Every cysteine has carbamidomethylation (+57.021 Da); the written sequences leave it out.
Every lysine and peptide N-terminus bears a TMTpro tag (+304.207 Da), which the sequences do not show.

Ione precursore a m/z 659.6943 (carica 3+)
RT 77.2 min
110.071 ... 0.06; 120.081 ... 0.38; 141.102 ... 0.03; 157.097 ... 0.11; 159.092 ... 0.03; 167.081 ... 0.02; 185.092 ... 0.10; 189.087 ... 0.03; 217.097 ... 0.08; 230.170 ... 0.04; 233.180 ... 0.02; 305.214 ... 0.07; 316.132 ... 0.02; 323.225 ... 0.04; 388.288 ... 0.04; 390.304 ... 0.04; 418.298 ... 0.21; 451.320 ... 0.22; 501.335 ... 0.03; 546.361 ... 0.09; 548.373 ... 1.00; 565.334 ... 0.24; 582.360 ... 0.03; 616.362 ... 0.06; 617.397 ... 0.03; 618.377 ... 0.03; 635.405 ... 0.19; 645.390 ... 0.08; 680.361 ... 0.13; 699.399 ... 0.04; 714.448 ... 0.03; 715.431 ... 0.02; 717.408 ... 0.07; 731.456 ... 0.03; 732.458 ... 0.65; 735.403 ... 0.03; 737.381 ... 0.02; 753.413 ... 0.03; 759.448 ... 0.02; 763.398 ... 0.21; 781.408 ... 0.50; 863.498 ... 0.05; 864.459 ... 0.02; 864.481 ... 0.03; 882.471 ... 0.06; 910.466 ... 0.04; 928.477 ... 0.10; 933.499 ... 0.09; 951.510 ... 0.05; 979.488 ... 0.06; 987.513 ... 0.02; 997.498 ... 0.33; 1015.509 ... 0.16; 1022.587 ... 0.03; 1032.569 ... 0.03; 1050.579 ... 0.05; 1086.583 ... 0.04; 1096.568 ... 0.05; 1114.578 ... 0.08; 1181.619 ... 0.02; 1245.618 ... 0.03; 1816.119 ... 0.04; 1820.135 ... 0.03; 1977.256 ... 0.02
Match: IM[Oxidation]N[Deamidated]TFSVMPSPK (99%)
Modifications: oxidation on M2 and deamidation on N3
Elemental formula: C76[13C]14H147N15[15N]4O25S2
Backbone bonds with an ion: 11 of 11
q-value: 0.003
Fragment ions:
120.081  Imm-F
157.097  int PS-CO
167.081  int PS-H2O
185.092  int PS
305.214  whole tag
316.132  int MPS
390.304  a1
418.298  b1
451.320  y1
501.335  b2-CH4SO
548.373  y2
565.334  b2
616.362  b3-CH4SO
617.397  y3-H2O
618.377  y3-NH3
635.405  y3
680.361  b3
714.448  y4-H2O
715.431  y4-NH3
717.408  b4-CH4SO
732.458  y4
753.413  a4
763.398  b4-H2O
781.408  b4
863.498  y5
864.481  b5-CH4SO
910.466  b5-H2O
928.477  b5
951.510  b6-CH4SO
987.513  a6
997.498  b6-H2O
1015.509  b6
1032.569  y7-NH3
1050.579  b7-CH4SO
1086.583  a7
1096.568  b7-H2O
1114.578  b7
1181.619  b8-CH4SO
1245.618  b8

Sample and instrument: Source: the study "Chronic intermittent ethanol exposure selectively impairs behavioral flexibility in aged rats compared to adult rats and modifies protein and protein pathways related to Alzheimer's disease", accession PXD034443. The sample was taken from Rattus norvegicus. Experimental condition: material: hippocampus; time: aged (70 weeks old at start); tmt mix: ethanol gavage and water gavage rats; fraction: 11. Digestion enzyme: trypsin. Which instrument? Q Exactive HF.